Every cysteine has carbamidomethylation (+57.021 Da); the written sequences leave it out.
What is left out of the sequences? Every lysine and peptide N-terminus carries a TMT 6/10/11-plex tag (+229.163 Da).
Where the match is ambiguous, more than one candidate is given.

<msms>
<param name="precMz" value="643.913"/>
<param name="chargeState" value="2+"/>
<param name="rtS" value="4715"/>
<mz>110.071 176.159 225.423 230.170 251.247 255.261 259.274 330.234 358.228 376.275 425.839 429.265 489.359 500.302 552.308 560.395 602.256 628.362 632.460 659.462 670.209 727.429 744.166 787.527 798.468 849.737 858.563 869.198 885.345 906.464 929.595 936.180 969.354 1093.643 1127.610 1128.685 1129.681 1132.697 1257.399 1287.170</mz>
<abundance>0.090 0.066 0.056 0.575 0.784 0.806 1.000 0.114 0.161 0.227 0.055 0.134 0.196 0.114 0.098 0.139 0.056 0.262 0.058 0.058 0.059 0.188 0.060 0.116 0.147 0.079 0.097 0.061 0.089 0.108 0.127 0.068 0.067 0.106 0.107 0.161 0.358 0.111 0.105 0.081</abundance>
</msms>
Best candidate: QAAQVALK, almost certain
PTMs: only the fixed ones
Calculated mass: 1285.8124 Da
Explained intensity: 36%
Cleavages seen: 7 of 7
Protein: Pyridine nucleotide-disulfide oxidoreductase domain-containing protein 2 (MGAL_10B050469, A0A8B6HIQ6)
Protein positions: 660-667
Neutral mass: 1285.811 Da
Annotated peaks:
  230.170 intact tag
  330.234 y4^2+
  358.228 b1
  376.275 y1
  429.265 b2
  489.359 y2
  500.302 b3
  560.395 y3
  628.362 b4
  659.462 y4
  727.429 b5
  787.527 y5
  798.468 b6
  858.563 y6
  929.595 y7

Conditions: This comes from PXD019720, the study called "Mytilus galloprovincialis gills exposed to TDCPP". Sample species: Mytilus galloprovincialis. Sample details: run type: fraction series; material: gills; mixed conditions: control, solvent control (acetone) and TDCPP 10 µg/L at 7 and 28 days; extract: high pH reversed-phase peptide fraction; fraction: fraction 6. The proteins had been digested by trypsin. The spectra were recorded on LTQ Orbitrap Elite.